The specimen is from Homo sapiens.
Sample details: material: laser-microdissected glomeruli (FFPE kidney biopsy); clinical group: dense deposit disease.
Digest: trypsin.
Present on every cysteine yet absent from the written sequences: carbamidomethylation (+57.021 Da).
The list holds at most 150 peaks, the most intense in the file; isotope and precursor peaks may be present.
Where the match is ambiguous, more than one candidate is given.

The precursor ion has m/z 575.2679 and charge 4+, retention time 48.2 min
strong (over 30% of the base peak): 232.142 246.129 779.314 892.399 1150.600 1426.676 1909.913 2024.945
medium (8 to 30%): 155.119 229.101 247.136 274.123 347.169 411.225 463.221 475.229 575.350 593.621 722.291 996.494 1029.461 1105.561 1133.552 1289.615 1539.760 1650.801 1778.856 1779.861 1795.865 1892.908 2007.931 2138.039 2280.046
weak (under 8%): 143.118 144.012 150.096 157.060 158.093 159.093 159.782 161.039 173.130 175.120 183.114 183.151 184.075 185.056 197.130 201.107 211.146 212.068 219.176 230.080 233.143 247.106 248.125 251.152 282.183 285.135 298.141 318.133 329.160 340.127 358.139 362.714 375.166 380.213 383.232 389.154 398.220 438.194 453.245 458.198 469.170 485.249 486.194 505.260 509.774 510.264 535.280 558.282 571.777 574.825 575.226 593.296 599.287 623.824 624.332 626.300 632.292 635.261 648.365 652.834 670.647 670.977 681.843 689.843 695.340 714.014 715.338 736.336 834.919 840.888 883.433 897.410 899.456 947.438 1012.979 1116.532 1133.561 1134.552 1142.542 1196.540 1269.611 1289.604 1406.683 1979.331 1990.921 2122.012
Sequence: CLN(deam)NQQLHFLHIGSCQDGR
Match confidence: 80%
Alternatives: CLNN(deam)QQLHFLHIGSCQDGR, probability 10%
Taxon: Homo sapiens
Neutral mass: 2297.042 Da
Interpreted peaks (best match): y1-17 158.093, y1 175.120, internal N(deam)N 230.080, y2 232.142, y2 13C 233.143, a2 246.129, internal LH 251.152, b2 274.123, internal HF 285.135, y5^2 318.133, y3-18 329.160, y3 347.169, internal N(deam)NQ 358.139, b3 389.154, internal LHF 398.220, y8-17^2 438.194, y4-17 458.198, y4 475.229, internal N(deam)NQQ 486.194, internal HFLH 535.280, y10^2 571.777, b10-18^2 626.300, y5 635.261, y6 722.291, y7 779.314, y8 892.399, y17^2 1012.979, y9 1029.461, y10 1142.542, b10 1269.611, y11 1289.604, b11 1406.683, y12 1426.676, y13 1539.760, y14-17 1650.801, y15-17 1778.856, y15-17 13C 1779.861, y15 1795.865, y16-17 1892.908, y16 1909.913, y17-17 2007.931, y17 2024.945, y18 2138.039